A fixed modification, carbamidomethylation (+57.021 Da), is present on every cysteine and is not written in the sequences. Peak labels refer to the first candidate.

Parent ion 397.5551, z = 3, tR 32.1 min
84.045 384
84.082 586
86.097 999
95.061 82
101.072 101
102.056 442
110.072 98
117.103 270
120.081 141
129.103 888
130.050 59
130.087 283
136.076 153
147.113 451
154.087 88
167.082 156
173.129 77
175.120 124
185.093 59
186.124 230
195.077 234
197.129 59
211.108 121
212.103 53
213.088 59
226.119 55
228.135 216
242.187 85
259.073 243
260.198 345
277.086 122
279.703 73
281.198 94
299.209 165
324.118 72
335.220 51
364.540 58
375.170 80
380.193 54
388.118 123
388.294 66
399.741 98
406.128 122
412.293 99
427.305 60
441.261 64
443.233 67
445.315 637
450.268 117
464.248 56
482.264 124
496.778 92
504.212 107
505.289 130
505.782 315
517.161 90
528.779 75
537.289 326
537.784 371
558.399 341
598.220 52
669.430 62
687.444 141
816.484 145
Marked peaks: 147.113: y1, 260.198: y2, 388.294: y3, 445.315: y4, 558.399: y5, 279.703: y5^2, 687.444: y6, 816.484: y7, 482.264: y8^2, 228.135: b2, 375.170: b3, 504.212: b4, 129.103: y1-H2O, 130.087: y1-NH3, 242.187: y2-H2O, 427.305: y4-H2O, 669.430: y6-H2O, 335.220: y6-H2O^2, 399.741: y7-H2O^2, 450.268: y8-CH4SO^2, 537.289: y9-H2O^2, 537.784: y9-NH3^2, 211.108: b2-NH3, 186.124: int GK, 259.073: int M(+15.99)E-H2O, 277.086: int M(+15.99)E, 299.209: int LGK, 388.118: int M(+15.99)EE-H2O, 406.128: int M(+15.99)EE, 412.293: int LGKL, 84.045: immonium E-H2O, 84.082: immonium K-NH3, 86.097: immonium L/I, 101.072: immonium Q, 102.056: immonium E
Matches:
- VQM(+15.99)EELGKLK (almost certain)
Monoisotopic mass: 1189.6377 Da; Precursor mass error: +4.9 ppm; Bond coverage: 8 of 9; Protein match: Plectin (Plec, Q9QXS1); Protein positions: 2380-2389; Precursor neutral mass: 1189.643 Da

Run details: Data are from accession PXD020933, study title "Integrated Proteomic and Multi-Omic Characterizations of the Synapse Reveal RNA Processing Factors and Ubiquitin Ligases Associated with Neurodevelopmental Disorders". The study's record names Homo sapiens and Mus musculus. Experimental condition: material: cortex; genotype: wild type; treatment: immunoprecipitation with anti-CUL3; time: adult; extract: immunoprecipitate. The proteins had been digested by trypsin. The fragmentation method was HCD, and the measurements were made on Q Exactive.